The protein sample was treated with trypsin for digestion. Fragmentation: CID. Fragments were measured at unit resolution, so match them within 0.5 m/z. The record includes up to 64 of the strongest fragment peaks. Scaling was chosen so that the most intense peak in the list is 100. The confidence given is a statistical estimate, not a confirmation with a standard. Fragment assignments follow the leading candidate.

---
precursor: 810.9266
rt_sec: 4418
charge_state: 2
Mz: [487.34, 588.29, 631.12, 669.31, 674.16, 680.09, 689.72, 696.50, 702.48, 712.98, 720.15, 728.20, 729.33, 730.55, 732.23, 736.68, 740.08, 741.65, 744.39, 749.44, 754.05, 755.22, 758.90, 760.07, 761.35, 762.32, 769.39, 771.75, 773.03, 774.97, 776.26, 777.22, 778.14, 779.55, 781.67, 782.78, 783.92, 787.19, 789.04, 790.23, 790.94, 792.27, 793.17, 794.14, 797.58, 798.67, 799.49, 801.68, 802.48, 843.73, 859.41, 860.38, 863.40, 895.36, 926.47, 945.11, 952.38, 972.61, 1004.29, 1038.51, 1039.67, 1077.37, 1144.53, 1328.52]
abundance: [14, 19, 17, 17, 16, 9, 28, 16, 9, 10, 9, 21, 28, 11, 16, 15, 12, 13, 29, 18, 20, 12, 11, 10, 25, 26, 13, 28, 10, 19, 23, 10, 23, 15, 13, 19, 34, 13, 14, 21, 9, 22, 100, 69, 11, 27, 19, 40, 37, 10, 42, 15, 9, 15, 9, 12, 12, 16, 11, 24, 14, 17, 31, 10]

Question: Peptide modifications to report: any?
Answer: No modification to report.

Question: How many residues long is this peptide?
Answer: 15 residues.

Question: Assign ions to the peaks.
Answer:
mz,ion
487.34,y4
588.29,y5
859.41,y8
972.61,y9
1144.53,y11
762.32,b7
631.12,b6-18
744.39,b7-18
1328.52,b13-18
801.68,p-18^2
860.38,y8 13C

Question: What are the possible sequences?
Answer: ELSFGDLGDVTLVQK
How sure: 99%

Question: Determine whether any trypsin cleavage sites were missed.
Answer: Missed cleavages: none.

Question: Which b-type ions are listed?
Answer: b7.